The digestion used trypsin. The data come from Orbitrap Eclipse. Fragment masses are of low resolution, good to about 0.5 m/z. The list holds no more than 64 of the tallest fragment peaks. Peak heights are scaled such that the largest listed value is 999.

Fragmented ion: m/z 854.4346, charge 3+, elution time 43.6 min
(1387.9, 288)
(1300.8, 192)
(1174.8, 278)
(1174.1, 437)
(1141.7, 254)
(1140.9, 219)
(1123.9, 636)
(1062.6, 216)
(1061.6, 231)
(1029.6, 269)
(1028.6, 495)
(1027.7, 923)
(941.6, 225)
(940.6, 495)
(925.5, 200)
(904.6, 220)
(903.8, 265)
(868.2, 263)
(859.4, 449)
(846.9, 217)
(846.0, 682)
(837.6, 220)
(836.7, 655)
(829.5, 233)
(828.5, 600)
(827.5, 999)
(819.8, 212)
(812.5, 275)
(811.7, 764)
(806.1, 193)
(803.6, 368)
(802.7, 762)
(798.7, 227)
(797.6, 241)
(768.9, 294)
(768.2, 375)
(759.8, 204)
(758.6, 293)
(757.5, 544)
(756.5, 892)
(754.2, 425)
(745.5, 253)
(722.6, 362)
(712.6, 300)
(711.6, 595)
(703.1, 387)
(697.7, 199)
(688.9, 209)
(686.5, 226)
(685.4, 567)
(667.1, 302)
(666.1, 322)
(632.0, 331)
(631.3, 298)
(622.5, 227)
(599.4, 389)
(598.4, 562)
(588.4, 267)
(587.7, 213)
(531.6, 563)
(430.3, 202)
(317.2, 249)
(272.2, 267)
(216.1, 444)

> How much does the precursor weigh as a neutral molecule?
Computed: 2560.282 Da. Method: (m/z − 1.00728) × 3.

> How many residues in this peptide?
Residues: 24.

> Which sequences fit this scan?
1) SQTPERPQHLSC[Carbamidomethyl]LSLAASPASAPR	0.99

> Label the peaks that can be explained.
b2 = 216.1, y2 = 272.2, b3 = 317.2, y4 = 430.3, b9++ = 531.6, y6 = 598.4, b11++ = 631.3, y7 = 685.4, y7 isotope = 686.5, b12++ = 711.6, y8 = 756.5, y8 isotope = 757.5, b13++ = 768.2, b14++ = 811.7, y9 = 827.5, y9 isotope = 828.5, b15++ = 868.2, b16++ = 903.8, y10 = 940.6, y10 isotope = 941.6, y11 = 1027.7, y11 isotope = 1028.6, b9 = 1061.6, y22++ = 1174.1, b10 = 1174.8, y13 = 1300.8, y14 = 1387.9